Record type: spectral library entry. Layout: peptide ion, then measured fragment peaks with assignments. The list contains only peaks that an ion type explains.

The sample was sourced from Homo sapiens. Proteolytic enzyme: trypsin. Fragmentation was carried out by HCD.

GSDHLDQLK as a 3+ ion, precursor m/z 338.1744
110.072 33 H immonium
117.067 19 a2
129.103 83 y1-H2O
130.087 46 y1-NH3
147.114 43 y1
225.098 10 internal DH-CO
253.093 69 internal DH
260.197 19 y2
319.170 11 y8+++
322.117 12 internal SDH-H2O
340.126 33 internal SDH
357.177 10 internal LDQ
371.232 18 y3-NH3
377.217 100 y6++
388.255 12 y3
425.729 12 y7-H2O++
426.222 10 y7-NH3++
434.736 77 y7++
469.238 15 y8-H2O++
478.249 65 y8++
503.285 55 y4
616.370 82 y5
Conf.: secure, 99%